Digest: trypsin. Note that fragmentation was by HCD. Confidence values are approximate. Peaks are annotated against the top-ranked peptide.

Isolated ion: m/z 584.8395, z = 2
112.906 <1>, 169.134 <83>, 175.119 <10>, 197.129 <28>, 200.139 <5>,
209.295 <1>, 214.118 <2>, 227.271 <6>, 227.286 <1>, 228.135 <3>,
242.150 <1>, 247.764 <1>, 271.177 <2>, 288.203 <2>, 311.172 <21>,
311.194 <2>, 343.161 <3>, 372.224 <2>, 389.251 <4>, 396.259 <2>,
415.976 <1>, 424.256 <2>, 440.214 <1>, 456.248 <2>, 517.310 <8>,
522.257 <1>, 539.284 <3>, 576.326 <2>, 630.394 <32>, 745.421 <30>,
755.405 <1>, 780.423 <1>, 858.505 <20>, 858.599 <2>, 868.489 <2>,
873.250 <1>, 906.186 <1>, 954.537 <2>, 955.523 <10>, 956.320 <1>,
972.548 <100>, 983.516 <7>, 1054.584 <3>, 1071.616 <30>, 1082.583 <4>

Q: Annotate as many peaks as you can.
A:
mz,ion
169.134,a2
175.119,y1
197.129,b2
200.139,int. NL-CO
214.118,int. VN
228.135,int. NL
242.150,int. LQ
271.177,y2-NH3
288.203,y2
311.172,b3
343.161,int. NLD
372.224,y3-NH3
389.251,y3
396.259,a4
424.256,b4
456.248,int. NLDL
517.310,y4
522.257,b5-NH3
539.284,b5
576.326,parent-NH3^2
630.394,y5
745.421,y6
780.423,b7
858.505,y7
954.537,y8-H2O
955.523,y8-NH3
972.548,y8
1054.584,y9-NH3
1071.616,y9

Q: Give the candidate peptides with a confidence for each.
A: PVNLDLQTIR, probability 99%